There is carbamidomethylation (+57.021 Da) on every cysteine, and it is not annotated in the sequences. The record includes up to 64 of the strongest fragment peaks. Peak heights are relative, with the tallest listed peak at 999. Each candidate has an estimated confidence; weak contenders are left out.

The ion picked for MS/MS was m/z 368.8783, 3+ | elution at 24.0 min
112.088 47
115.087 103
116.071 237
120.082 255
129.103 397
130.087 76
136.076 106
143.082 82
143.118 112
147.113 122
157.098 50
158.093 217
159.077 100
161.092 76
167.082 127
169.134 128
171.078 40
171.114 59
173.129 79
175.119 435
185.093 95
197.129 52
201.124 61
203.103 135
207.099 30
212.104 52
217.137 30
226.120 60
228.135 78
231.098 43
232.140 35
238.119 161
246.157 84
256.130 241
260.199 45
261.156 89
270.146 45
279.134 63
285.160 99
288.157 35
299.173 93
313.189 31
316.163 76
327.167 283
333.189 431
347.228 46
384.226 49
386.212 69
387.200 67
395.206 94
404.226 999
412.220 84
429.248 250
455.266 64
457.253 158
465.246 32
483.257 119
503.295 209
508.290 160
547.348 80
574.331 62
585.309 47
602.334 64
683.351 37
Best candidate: FKPSAAVASAR
Assignment confidence: 0.98
Alternatives: none in contention
Explained intensity: 48% | Bond coverage: 6 of 10 | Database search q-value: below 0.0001 | Neutral mass: 1103.613 Da
Fragment assignments: 175.12 y1, 246.16 y2, 333.19 y3, 404.23 y4, 503.30 y5, 574.33 y6, 602.33 b6, 158.09 y1-17, 316.16 y3-17, 386.21 y4-18, 387.20 y4-17, 585.31 b6-17, 238.12 internal PSA-18, 256.13 internal PSA, 313.19 internal KPS, 327.17 internal PSAA, 384.23 internal KPSA, 112.09 Imm-R-17, 120.08 Imm-F

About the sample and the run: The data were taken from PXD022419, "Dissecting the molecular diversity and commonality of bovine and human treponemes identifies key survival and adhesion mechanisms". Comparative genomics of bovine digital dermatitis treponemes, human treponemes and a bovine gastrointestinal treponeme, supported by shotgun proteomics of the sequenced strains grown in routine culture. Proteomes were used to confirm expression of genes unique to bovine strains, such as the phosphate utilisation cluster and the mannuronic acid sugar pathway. Recorded for this sample: material: cell pellet. Digestion of the proteins employed trypsin. What were the spectra measured on? Q Exactive.